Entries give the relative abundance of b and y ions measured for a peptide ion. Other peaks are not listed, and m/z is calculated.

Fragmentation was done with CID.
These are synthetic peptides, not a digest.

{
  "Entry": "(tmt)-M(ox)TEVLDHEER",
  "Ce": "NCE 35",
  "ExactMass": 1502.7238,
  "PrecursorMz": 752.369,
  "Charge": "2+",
  "peak_mz": [304.162, 570.263, 934.475, 1200.577],
  "y": [12, 100, 56, 6],
  "ion": ["y2", "y4", "b6", "b8"]
}

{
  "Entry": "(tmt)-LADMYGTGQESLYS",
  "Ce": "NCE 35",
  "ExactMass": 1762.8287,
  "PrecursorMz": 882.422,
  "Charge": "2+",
  "peak_mz": [269.113, 414.291, 529.318, 598.272, 660.359, 783.352, 823.422, 941.421, 981.491, 1038.513, 1104.484, 1166.571, 1295.614, 1382.646, 1495.730],
  "y": [10, 10, 15, 10, 45, 15, 100, 40, 35, 5, 25, 20, 20, 15, 45],
  "ion": ["y2", "b2", "b3", "y5", "b4", "y7", "b5", "y9", "b7", "b8", "y10", "b9", "b10", "b11", "b12"]
}

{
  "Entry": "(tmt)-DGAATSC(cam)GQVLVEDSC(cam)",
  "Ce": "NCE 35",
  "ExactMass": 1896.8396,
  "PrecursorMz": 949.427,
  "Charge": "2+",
  "peak_mz": [345.197, 381.107, 402.219, 473.256, 510.150, 544.293, 609.218, 645.341, 722.303, 732.373, 821.371, 892.403, 1006.451, 1077.483, 1166.482, 1176.552, 1253.514, 1289.636, 1354.561, 1388.704, 1425.599, 1517.747, 1553.657, 1632.774, 1719.806],
  "y": [23, 6, 2, 9, 21, 15, 17, 26, 38, 17, 21, 38, 13, 23, 9, 66, 15, 40, 6, 100, 9, 23, 15, 9, 4],
  "ion": ["b1", "y3", "b2", "b3", "y4", "b4", "y5", "b5", "y6", "b6", "y7", "b7", "y9", "b9", "y10", "b10", "y11", "b11", "y12", "b12", "y13", "b13", "y15", "b14", "b15"]
}

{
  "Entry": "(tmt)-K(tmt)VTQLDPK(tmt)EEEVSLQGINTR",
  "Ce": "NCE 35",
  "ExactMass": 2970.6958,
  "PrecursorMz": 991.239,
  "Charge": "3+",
  "peak_mz": [572.361, 587.428, 686.497, 799.516, 864.037, 888.490, 915.603, 928.558, 1028.687, 1042.614, 1116.601, 1142.672, 1143.714, 1193.145, 1206.701, 1245.643, 1828.997],
  "y": [3, 2, 1, 1, 2, 2, 100, 3, 2, 2, 2, 5, 42, 2, 1, 1, 2],
  "ion": ["b6^2", "b1", "b2", "b8^2", "b9^2", "y8", "b4", "b10^2", "b5", "b12^2", "y10", "b14^2", "b6", "y19^2", "b15^2", "y11", "y14"]
}

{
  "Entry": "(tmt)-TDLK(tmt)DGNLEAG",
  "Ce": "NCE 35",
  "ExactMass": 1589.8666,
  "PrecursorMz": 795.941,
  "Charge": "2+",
  "peak_mz": [331.218, 446.245, 516.780, 544.821, 559.329, 560.267, 601.843, 658.385, 722.906, 758.425, 916.587, 1031.614, 1032.552, 1088.635, 1145.636, 1202.678, 1260.663],
  "y": [3, 23, 90, 4, 3, 2, 22, 20, 100, 27, 2, 7, 6, 1, 16, 1, 3],
  "ion": ["b1", "b2", "y8^2", "b6^2", "b3", "y6", "b7^2", "b8^2", "b9^2", "b10^2", "b4", "b5", "y8", "b6", "y9", "b7", "y10"]
}